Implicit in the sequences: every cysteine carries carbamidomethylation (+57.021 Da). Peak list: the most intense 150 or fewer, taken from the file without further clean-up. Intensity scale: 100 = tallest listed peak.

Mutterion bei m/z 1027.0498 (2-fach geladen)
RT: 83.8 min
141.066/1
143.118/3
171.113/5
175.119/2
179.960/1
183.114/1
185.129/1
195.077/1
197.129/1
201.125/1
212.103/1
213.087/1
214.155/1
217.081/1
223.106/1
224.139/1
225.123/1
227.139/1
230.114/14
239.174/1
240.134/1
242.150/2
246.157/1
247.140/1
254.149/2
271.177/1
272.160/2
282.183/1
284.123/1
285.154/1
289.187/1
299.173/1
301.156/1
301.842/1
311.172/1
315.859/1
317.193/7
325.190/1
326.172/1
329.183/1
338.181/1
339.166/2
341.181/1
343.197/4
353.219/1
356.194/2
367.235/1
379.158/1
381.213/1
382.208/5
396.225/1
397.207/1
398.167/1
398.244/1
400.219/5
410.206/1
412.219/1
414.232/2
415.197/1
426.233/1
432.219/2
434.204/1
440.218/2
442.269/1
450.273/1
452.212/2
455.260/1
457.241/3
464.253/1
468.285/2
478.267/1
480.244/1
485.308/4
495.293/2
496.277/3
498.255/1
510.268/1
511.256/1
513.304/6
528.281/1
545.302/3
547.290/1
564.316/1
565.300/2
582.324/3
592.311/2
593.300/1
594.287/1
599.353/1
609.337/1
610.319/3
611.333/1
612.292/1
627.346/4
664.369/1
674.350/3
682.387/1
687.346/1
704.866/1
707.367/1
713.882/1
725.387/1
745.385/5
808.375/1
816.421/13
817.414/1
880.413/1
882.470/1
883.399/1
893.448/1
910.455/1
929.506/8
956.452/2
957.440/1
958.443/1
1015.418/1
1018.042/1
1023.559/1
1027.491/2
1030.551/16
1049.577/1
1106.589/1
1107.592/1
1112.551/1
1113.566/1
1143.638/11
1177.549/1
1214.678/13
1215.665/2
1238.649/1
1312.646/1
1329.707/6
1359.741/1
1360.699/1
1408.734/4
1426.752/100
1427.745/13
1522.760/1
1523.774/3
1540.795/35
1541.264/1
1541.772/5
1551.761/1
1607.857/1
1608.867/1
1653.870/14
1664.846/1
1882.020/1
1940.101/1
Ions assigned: [(175.119, "y1"), (246.157, "y2"), (317.193, "y3"), (432.219, "y4"), (545.302, "y5"), (674.350, "y6"), (745.385, "y7"), (816.421, "y8"), (929.506, "y9"), (1030.551, "y10"), (1143.638, "y11"), (1214.678, "y12"), (1329.707, "y13"), (1426.752, "y14"), (713.882, "y14 2+"), (1540.795, "y15"), (1653.870, "y16"), (171.113, "b2"), (272.160, "b3"), (400.219, "b4"), (513.304, "b5"), (627.346, "b6"), (910.455, "b9"), (415.197, "y4-NH3"), (528.281, "y5-NH3"), (1408.734, "y14-H2O"), (1523.774, "y15-NH3"), (882.470, "y17-H2O 2+"), (254.149, "b3-H2O"), (382.208, "b4-H2O"), (495.293, "b5-H2O"), (496.277, "b5-NH3"), (609.337, "b6-H2O"), (610.319, "b6-NH3"), (707.367, "b7-NH3"), (1106.589, "b11-H2O"), (143.118, "a2"), (485.308, "a5"), (599.353, "a6"), (1018.042, "parent-H2O 2+"), (183.114, "int. VT-H2O"), (185.129, "int. AL"), (201.125, "int. VT"), (212.103, "int. NP"), (213.087, "int. PD"), (214.155, "int. QL-CO"), (230.114, "int. TQ"), (242.150, "int. QL"), (284.123, "int. PDA"), (311.172, "int. VTQ-H2O"), (325.190, "int. LNP"), (329.183, "int. VTQ"), (343.197, "int. TQL"), (356.194, "int. QLN"), (397.207, "int. PDAL"), (398.167, "int. NPDA"), (442.269, "int. VTQL"), (457.241, "int. TQLN"), (498.255, "int. PDALT"), (1107.592, "b11-H2O 13C"), (1427.745, "y14 13C")]
What it could be:
1. AVTQLNPDALTIAAELDAAR | confident
Monoisotopic mass: 2052.0851 Da; Precursor mass error: -0.0 ppm; Intensity explained: 84%; Protein match: Amidase domain-containing protein (SMACR_00502, A0A8S9A442); Species: Sordaria macrospora

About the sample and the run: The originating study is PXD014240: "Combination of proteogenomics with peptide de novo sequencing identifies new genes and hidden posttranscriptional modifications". Derived from Sordaria macrospora. Recorded for this sample: strain: R19027 (wild type); genotype: wild type; genome: PRJNA391581; material: mycelium; time: 7 days; medium: BMM liquid medium; method: trypsin digestion, pH 8. Proteolysis was carried out with trypsin.